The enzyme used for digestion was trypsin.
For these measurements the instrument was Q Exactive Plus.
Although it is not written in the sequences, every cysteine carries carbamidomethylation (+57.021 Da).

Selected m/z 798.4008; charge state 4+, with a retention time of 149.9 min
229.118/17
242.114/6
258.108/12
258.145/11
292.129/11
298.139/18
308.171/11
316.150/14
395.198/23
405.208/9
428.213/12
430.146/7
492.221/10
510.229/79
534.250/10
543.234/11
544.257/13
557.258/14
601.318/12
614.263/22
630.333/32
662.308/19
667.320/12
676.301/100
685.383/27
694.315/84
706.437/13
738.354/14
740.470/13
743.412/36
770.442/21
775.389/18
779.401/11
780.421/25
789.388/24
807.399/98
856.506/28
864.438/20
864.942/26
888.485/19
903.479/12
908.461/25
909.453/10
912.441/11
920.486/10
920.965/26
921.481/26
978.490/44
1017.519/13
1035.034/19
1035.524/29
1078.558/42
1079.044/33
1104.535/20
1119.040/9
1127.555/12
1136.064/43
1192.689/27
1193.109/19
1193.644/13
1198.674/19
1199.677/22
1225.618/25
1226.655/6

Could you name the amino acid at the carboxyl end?
R, arginine.

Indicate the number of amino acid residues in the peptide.
Its length is 28 residues.

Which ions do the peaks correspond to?
676.30 b7-H2O
807.40 b8
694.32 b7
510.23 b5
978.49 y16(2+)
1136.06 y19(2+)
1078.56 y18(2+)
743.41 y6
630.33 y5
1035.52 b10
856.51 y7
685.38 y11(2+)
920.97 y15(2+)
864.94 y14(2+) iso1
789.39 b15(2+)
395.20 b4
1104.54 b11-H2O
864.44 y14(2+)
1035.03 y17(2+)
298.14 int(LDS-H2O)
229.12 int(LD)
316.15 int(LDS)
1017.52 b10-H2O
1127.56 y19-NH3(2+)
258.15 int(AVS)
308.17 b3
779.40 a8
492.22 b5-H2O
920.49 b9

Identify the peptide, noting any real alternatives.
HAVSDPSILDSLDLNEDEREVLINNINR (fairly high)